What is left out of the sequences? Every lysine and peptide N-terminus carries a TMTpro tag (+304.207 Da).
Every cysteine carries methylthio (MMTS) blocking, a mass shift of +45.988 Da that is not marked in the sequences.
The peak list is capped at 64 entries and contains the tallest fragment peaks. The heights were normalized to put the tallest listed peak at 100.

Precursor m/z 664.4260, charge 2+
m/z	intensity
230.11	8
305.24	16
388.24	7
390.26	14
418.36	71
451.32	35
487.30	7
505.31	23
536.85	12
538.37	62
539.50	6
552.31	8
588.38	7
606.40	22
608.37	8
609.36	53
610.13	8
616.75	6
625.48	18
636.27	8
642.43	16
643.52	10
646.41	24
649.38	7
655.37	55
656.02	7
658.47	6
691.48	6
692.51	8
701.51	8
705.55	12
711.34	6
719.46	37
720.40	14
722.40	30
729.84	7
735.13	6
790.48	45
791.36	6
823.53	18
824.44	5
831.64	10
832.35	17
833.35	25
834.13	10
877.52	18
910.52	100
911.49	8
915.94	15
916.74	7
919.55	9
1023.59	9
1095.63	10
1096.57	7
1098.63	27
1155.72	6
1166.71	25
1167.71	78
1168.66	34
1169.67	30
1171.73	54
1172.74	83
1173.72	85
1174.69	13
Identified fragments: 451.32 (y1), 538.37 (y2), 609.36 (y3), 722.40 (y4), 823.53 (y5), 910.52 (y6), 418.36 (b1), 505.31 (b2), 606.40 (b3), 719.46 (b4), 790.48 (b5), 877.52 (b6), 487.30 (b2-H2O), 588.38 (b3-H2O), 701.51 (b4-H2O), 390.26 (a1), 691.48 (a4), 655.37 (p-H2O++), 539.50 (y2 M+1), 720.40 (b4 M+1), 791.36 (b5 M+1), 824.44 (y5 M+1), 911.49 (y6 M+1)
Proposed sequence: LSTLASK (prob. 0.99)
Molecular formula: C47[13C]14H108N10[15N]4O17
Monoisotopic mass: 1326.8368 Da
Precursor error: +0.5 ppm
Neutral mass: 1326.837 Da
Order not shown by the fragments: none

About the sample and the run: Sample organism: Homo sapiens. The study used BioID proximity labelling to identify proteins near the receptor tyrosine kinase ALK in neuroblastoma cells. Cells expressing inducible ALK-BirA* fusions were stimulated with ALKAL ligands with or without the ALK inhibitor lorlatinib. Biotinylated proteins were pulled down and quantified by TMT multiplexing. Streptavidin pull-down of biotinylated proteins, on-bead LysC/trypsin digestion, TMTpro 16-plex labelling, high-pH reversed-phase fractionation into 5 fractions; nanoLC C18 on Orbitrap Fusion Lumos, SPS-MS3 reporter quantitation. Sample details: strain: neuroblastoma cell line expressing inducible ALK-BirA*; material: cells; extract: streptavidin pull-down of biotinylated proteins. Proteins were digested with trypsin. Data were collected with CID fragmentation on Orbitrap Fusion Lumos. Expect fragment mass errors of up to 0.5 m/z.